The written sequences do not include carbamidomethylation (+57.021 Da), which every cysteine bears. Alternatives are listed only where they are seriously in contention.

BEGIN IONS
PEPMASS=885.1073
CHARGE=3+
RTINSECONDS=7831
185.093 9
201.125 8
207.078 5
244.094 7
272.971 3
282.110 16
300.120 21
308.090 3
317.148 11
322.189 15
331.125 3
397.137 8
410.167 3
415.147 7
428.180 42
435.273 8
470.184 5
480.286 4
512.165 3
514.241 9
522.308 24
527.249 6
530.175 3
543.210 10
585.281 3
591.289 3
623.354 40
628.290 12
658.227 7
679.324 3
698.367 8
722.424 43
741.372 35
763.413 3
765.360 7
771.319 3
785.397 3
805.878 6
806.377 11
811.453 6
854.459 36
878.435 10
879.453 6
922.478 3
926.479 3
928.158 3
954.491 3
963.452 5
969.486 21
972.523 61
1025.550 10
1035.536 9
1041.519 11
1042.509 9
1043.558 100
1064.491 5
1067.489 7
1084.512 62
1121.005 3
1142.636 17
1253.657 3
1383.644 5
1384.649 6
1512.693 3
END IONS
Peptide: (carb)-YIGHNIIDDPSDQVASYVTSLFR
Confidence: more likely than not
Other candidates: none
Identified fragments:
185.093 internal-PS
201.125 internal-VT
207.078 b1
244.094 internal-DQ
282.110 internal-DPS-H2O
300.120 internal-DPS
322.189 y2
331.125 internal-SDQ
415.147 internal-DDPS
428.180 internal-PSDQ
435.273 y3
514.241 b4
522.308 y4
527.249 internal-PSDQV
591.289 b10(2+)
623.354 y5
628.290 b5
722.424 y6
741.372 b6
785.397 y14(2+)
805.878 b14(2+)
806.377 b14(2+) iso1
854.459 b7
969.486 b8
972.523 y8
1025.550 y9-H2O
1043.558 y9
1067.489 b9-NH3
1084.512 b9
1142.636 y10
1253.657 y11-NH3
1383.644 b12
1384.649 b12 iso1

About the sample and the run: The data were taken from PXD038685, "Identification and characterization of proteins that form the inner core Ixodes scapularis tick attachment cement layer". Species in the dataset: Ixodes scapularis and Oryctolagus cuniculus. Sample details: extract: urea protein extract, trypsin digest. The sample was digested using trypsin. Tandem mass spectra were obtained on Q Exactive HF.